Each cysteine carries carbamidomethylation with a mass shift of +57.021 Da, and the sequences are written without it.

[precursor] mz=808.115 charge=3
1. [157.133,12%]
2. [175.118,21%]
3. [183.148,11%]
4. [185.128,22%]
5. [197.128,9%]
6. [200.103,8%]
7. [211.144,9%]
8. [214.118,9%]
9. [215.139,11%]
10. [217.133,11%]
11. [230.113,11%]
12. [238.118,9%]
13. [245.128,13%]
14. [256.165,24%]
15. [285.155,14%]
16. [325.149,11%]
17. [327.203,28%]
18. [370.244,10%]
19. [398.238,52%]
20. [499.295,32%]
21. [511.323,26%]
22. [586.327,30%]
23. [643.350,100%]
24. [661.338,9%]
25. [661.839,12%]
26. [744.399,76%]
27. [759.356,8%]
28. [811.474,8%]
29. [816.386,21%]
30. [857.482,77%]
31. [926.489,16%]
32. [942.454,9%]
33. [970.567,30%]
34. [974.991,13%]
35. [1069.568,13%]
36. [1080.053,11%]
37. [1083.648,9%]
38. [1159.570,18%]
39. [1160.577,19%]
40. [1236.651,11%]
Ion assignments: 175.118 y1+, 499.295 y5+, 586.327 y6+, 643.350 y7+, 744.399 y8+, 857.482 y9+, 970.567 y10+, 1083.648 y11+, 185.128 b2+, 256.165 b3+, 327.203 b4+, 398.238 b5+, 511.323 b6+, 926.489 b10+, 285.155 y6-NH3++, 157.133 a2+, 370.244 a5+, 197.128 internal PV, 200.103 internal QA, 214.118 internal AAA, 215.139 internal IT, 230.113 internal TQ
Best match: ALAAAITQADPSASALILTGSPVAGR (99%)
Chemical formula: C105H180N30O35; Theoretical neutral mass: 2421.3227 Da; Bond coverage: 14 of 25; From protein: Glycosyl transferase family 28 C-terminal domain-containing protein (SPO0555, Q5LVY9); Location: 34-59; Species: Ruegeria pomeroyi

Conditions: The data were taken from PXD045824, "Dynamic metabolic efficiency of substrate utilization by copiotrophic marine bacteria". Species listed for the study: Alteromonas macleodii and Ruegeria pomeroyi DSS-3. Recorded for this sample: strain: DSS-3; material: cells; medium: acetate. Proteolysis: trypsin. The mass spectrometer was Orbitrap Fusion.